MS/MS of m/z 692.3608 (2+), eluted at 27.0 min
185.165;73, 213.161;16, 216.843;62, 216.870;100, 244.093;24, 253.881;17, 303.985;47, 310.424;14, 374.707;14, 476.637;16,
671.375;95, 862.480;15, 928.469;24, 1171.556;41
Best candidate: VINEEQPAEVQK
Certainty: very likely, 90%
Modified residues: none; Monoisotopic mass: 1382.7042 Da; Error: +2.1 ppm; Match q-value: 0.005; Protein match: GDT1 family protein (tmem165, Q8JJ62); Location: 39-50
Ion assignments: 185.165 [a2], 213.161 [b2], 244.093 [internal NE], 671.375 [y6], 928.469 [y8], 1171.556 [y10]

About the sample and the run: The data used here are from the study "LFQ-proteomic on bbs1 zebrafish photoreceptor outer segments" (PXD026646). The specimen is from Danio rerio. Study of the role of Bbs1/BBSome in zebrafish photoreceptor outer segment protein composition. Outer segments were mechanically isolated and sucrose-gradient enriched from adult (5 month) zygotic bbs1 mutants and wild-type sibling controls (4 pooled samples each) and analysed by label-free quantitative proteomics. The sample: material: photoreceptor outer segments (retina); genotype: bbs1 knockout; time: adult, 5 months; extract: sucrose gradient enriched outer segments. The proteins underwent trypsin digestion. Instrument: Q Exactive HF, HCD.